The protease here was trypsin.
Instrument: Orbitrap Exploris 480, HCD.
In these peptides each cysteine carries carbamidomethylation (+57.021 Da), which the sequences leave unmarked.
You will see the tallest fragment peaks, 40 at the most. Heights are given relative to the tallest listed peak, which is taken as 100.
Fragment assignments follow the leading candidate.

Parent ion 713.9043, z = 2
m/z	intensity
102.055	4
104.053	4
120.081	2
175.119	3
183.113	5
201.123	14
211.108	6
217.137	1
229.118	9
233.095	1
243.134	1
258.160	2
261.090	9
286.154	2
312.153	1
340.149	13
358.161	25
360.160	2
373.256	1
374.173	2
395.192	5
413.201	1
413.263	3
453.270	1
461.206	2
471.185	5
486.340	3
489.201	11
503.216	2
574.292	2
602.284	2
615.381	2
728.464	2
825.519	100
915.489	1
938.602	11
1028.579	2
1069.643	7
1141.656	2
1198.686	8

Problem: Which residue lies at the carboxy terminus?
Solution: R (arginine).

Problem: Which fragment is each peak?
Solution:
ion	m/z
y1 +R	175.12
y3 +VV	373.26
y4 +I	486.34
y5 +E	615.38
y6 +L	728.46
y7 +P	825.52
y7 2+	413.26
y8 +I	938.60
y9 +M	1069.64
y10 +E	1198.69
b2 +EV	229.12
b3 +E	358.16
b4 +M	489.20
b5 +I	602.28
b2-H2O	211.11
b3-H2O	340.15
b4-H2O	471.19
a1	102.06
a2	201.12
a4	461.21
a5	574.29
internal EM-CO	233.10
internal LE	243.13
internal EM	261.09
internal VEM	360.16
internal EMI	374.17
internal IPLE	453.27
Imm-M	104.05

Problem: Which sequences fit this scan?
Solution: EVEMIPLEIVVR
Confidence in the match: confident, 99%

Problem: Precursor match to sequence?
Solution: The calculated m/z is 713.9023, so the error is +2.7 ppm.

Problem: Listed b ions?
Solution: b2, b3, b4 and b5.